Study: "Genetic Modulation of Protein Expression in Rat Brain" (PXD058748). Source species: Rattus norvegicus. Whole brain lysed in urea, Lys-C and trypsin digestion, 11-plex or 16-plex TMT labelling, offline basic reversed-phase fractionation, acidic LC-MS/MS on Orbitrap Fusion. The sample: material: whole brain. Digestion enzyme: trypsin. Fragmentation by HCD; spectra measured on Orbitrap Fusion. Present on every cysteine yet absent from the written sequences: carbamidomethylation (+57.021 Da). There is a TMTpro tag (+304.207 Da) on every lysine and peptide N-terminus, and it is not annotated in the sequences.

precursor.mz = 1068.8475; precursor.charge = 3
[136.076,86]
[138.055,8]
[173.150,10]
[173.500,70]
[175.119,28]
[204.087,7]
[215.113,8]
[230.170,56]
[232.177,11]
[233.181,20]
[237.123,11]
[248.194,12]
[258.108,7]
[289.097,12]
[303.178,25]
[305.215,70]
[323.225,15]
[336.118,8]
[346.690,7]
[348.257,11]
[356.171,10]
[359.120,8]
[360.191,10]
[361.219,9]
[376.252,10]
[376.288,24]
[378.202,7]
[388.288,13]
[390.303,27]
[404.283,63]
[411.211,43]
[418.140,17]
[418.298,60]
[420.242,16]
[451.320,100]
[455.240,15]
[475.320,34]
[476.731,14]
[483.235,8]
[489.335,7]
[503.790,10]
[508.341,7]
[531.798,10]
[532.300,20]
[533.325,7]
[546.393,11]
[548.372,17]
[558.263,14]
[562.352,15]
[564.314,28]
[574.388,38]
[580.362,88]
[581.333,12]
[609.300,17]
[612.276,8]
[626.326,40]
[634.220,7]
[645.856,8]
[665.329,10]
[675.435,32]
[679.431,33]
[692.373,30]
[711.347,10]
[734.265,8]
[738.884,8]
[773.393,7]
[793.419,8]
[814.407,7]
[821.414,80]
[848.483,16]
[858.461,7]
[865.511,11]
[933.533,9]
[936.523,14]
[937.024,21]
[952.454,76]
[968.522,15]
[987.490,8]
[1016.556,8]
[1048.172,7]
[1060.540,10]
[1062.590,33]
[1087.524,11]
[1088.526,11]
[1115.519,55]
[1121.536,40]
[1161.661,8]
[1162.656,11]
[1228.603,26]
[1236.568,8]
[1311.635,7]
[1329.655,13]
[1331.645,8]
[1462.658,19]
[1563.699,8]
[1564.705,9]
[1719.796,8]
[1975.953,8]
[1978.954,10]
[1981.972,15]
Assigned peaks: 136.076 -> Y immonium | 305.215 -> cleaved tag | 336.118 -> internal YGD | 359.120 -> internal GDGE | 360.191 -> internal YLT-18 | 376.288 -> a1 | 378.202 -> internal YLT | 404.283 -> b1 | 418.140 -> internal CQE | 451.320 -> y1 | 562.352 -> y2-18 | 564.314 -> b2 | 580.362 -> y2 | 679.431 -> y3 | 692.373 -> b3 | 793.419 -> a4 | 821.414 -> b4 | 848.483 -> y4-17 | 865.511 -> y4 | 952.454 -> b5 | 1062.590 -> y7-64 | 1087.524 -> a6 | 1088.526 -> a6 13C | 1115.519 -> b6 | 1161.661 -> y8-64 | 1162.656 -> y8-64 13C | 1228.603 -> b7 | 1311.635 -> b8-18 | 1329.655 -> b8
Top hit: VCQEMYLTYGDGEEVGGM(ox)WVEK
Est. probability: 0.99
Lower-ranked matches: n/a
Modifications: oxidation on M18; Share of listed intensity explained: 46%; Bonds covered: 12 of 21; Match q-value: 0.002; Observed mass: 3203.521 Da; Order not fixed by the main ion series: Y9-M18